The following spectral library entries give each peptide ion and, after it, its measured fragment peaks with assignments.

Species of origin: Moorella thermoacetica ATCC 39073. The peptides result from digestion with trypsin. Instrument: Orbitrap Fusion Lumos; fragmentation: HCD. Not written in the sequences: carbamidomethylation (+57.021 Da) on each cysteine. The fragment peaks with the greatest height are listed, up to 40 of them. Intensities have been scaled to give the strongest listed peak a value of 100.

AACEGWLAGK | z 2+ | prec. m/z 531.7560
110.0716  14
120.0811  18
129.1026  10 y1-H2O
130.0866  9 y1-NH3
133.0432  11 Imm-C(cam)
143.0818  59 b2
143.1179  12
147.1131  25 y1
171.1130  24
175.1192  18
183.1130  16
185.1650  16
201.0880  12
201.1233  17
204.1343  9 y2
219.1496  22
272.1245  43
275.1717  12 y3
347.2298  19
432.2825  20
460.7186  9 y8^2
527.2611  11
631.3584  20 y6
632.3987  16
634.3572  10
673.3685  11
691.3783  99
719.4321  15
760.3993  18 y7
776.4518  19
790.4469  54
816.2932  23
849.4292  20
854.3992  17
891.4789  38
901.4775  14
919.4886  32
920.4720  25
925.4415  12
948.5010  100
Confidence in the match: very strong

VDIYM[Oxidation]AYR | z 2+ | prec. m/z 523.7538
110.0716  21
120.0811  30
129.1023  20
136.0758  48 Imm-Y
147.1130  18
153.1024  22
156.0774  16
157.1338  13
166.0863  17
169.0971  18
175.1192  42 y1
178.2407  17
185.1651  28
186.1227  12
187.1078  38 a2
201.1058  36
201.1242  18
213.1597  17
215.1029  52 b2
229.0998  36
243.1099  17
249.1607  16
282.1824  11
328.1696  12
360.1617  12 y5^2
409.2200  26 y3
492.2594  28 y4-CH4SO
556.2559  47 y4
620.3005  21
655.3203  82 y5-CH4SO
659.4328  15
719.3192  100 y5
720.3857  14
768.4052  54 y6-CH4SO
818.4375  77
832.4039  49 y6
833.4673  22
883.4323  56 y7-CH4SO
947.4294  62 y7
949.4785  44
Confidence in the match: very strong

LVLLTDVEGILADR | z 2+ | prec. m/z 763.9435
120.0811  8
159.0918  24
175.1192  28 y1
178.2526  7
185.1289  6 int LA
185.1651  50 a2
199.1809  14 int LL-CO
213.1600  75 b2
215.1390  6 int LT
227.1758  11 int LL
246.0908  9
281.2225  7
316.1284  23
326.2442  37 b3
361.1848  8 y3
371.2065  13
387.1649  10
415.2000  8
472.2573  7
474.2687  12 y4
486.2348  7
500.2498  25
517.3066  6
599.3260  5
644.3738  38 y6
648.3539  6
649.3569  7 y12-NH3^2
761.4399  5
773.4167  37 y7
872.4850  41 y8
875.5245  5
876.5221  6
987.5121  46 y9
1004.5670  6
1005.5627  9
1044.5258  5
1088.5602  100 y10
1133.6260  6
1201.6444  50 y11
1314.7273  39 y12
Confidence in the match: very strong

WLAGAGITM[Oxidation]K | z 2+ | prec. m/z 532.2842
129.1025  5 y1-H2O
130.0655  12
132.0811  6
136.0760  5
147.1132  5 y1
159.0918  38 Imm-W
170.0603  17
175.1198  4
185.1652  7
187.0710  5
187.0871  8
200.1438  18
227.1548  9
255.1495  49
272.1761  100 a2
283.1444  12
294.1485  10 y2
300.1709  25 b2
326.1867  9
331.1979  9 y3-CH4SO
354.1804  4
371.2082  5 b3
395.1966  20 y3
409.2197  5
491.7720  12
501.3050  7 y5-CH4SO
523.7722  16 parent-NH3^2
565.2986  11 y5
629.3635  21 y7-CH4SO
636.3413  7 y6
677.4309  6
678.4333  6
693.3610  31 y7
700.4001  76 y8-CH4SO
721.4006  5
746.3920  5 y8-H2O
764.3984  96 y8
777.5005  6
813.4843  18 y9-CH4SO
877.4815  22 y9
Confidence in the match: very strong